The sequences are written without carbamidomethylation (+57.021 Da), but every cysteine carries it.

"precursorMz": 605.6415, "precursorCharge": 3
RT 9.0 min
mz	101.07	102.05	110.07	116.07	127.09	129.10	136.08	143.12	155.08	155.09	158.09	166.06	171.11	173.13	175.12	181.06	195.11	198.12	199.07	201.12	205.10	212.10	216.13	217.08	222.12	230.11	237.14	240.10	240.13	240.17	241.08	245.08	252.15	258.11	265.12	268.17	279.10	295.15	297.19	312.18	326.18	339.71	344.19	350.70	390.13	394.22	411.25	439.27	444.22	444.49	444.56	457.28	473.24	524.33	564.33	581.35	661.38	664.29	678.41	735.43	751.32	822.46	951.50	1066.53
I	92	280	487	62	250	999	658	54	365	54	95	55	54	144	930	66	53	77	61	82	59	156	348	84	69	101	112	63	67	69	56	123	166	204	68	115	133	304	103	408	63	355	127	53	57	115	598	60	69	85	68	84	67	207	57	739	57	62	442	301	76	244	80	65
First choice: ISKQEYDESGPGIVHR (99%)
PTMs: none; Precursor mass error: +3.7 ppm; Intensity explained: 80%; Bond coverage: 12 of 15; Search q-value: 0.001; Termini: one end was not made by the enzyme
Peak annotations:
mz,ion
175.12,y1
581.35,y5
136.08,imm(Y)
411.25,y3
110.07,imm(H)
678.41,y6
312.18,y2
155.08,internal-GP
339.71,y6++
216.13,internal-SK
295.15,y2-NH3
735.43,y7
102.05,imm(E)
127.09,internal-GP-CO
822.46,y8
524.33,y4
258.11,internal-QE
212.10,internal-GPG
173.13,a2
279.10,internal-YD
344.19,internal-SKQ
245.08,internal-DE
268.17,internal-PGI
394.22,y3-NH3
237.14,internal-VH
230.11,internal-QE-CO
158.09,y1-NH3
101.07,imm(Q)
457.28,b4
217.08,internal-ES
201.12,b2
951.50,y9
198.12,internal-SK-H2O
473.24,internal-SKQE
1066.53,y10
240.10,internal-QE-H2O
326.18,internal-SKQ-H2O
199.07,internal-ES-H2O
439.27,b4-H2O
564.33,y5-NH3
661.38,y6-NH3
143.12,internal-GI-CO
171.11,internal-GI

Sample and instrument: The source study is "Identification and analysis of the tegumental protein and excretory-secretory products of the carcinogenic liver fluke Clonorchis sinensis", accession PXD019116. Species in the dataset: Rattus norvegicus and Clonorchis sinensis. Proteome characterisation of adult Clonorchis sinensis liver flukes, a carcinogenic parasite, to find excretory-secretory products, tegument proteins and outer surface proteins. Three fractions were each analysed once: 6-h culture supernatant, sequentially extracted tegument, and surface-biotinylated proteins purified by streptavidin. Sample conditions: time: adult stage. Digestion of the proteins employed trypsin. Instrument = LTQ Orbitrap Elite.